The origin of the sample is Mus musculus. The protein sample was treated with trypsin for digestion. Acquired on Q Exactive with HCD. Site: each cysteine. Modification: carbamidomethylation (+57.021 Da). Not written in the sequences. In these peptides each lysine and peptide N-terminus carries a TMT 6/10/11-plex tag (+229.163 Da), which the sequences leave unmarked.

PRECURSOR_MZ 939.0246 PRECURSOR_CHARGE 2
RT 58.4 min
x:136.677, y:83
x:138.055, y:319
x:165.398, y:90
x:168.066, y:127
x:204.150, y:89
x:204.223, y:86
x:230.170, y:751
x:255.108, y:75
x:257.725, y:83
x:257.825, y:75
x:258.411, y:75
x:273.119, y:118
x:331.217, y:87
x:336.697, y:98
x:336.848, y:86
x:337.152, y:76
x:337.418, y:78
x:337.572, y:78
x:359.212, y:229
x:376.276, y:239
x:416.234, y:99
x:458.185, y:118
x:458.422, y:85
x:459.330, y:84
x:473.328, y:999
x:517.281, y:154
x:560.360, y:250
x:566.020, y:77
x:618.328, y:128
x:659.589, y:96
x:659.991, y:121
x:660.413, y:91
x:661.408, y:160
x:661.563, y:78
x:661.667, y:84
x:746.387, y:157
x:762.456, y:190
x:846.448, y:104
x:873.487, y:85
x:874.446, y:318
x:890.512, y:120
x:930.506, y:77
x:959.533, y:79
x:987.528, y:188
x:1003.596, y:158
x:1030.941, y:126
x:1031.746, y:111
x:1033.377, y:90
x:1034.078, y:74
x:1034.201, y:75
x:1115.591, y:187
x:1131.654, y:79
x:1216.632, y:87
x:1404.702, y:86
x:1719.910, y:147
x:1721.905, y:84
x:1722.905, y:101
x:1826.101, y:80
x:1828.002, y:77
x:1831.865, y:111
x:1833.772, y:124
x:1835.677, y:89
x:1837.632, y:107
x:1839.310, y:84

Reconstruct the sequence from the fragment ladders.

With m/z 939.0246 and charge 2+, the precursor has a neutral mass of 1876.035 Da.

y series, read from the C-terminus, starting from water plus a proton (19.018):
y1 376.276: +357.258 = K(+229.16)
y2 473.328: +97.052 = P
y3 560.360: +87.032 = S
y4 661.408: +101.048 = T
y5 762.456: +101.048 = T
y6 890.512: +128.056 = Q
y7 1003.596: +113.084 = L/I
y8 1131.654: +128.058 = Q
Beyond the last y ion, up to the whole peptide (MH+): 745.39 = an unassigned stretch

With a proton (1.007) as the starting point, the b ladder from the N-terminus reads:
b1 359.212: +358.205 = E with the terminal +229.16
b2 416.234: +57.022 = G
b3 517.281: +101.047 = T
b4 618.328: +101.047 = T
b5 746.387: +128.059 = Q
b6 874.446: +128.059 = Q
b7 987.528: +113.082 = L/I
b8 1115.591: +128.063 = Q
b9 1216.632: +101.041 = T
b11 1404.702: +188.070 = tentatively G + M, or S + T, order unknown
Spacing between the final b ion and MH+ minus water: 454.33 = tentatively K(+229.16) + P, order unknown

The matched sequence, EGTTQQLQTTSPK, has a theoretical mass of 1876.031 Da. These steps cannot tell L from I.

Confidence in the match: 99%
Peak identities: 376.276: y(1), 473.328: y(2), 560.360: y(3), 661.408: y(4), 762.456: y(5), 890.512: y(6), 1003.596: y(7), 1131.654: y(8), 359.212: b(1), 416.234: b(2), 517.281: b(3), 618.328: b(4), 746.387: b(5), 874.446: b(6), 987.528: b(7), 1115.591: b(8), 1216.632: b(9), 1404.702: b(11), 873.487: y(6)-NH3, 331.217: a(1), 846.448: a(6), 959.533: a(7), 930.506: prec-NH3^2, 230.170: tag ion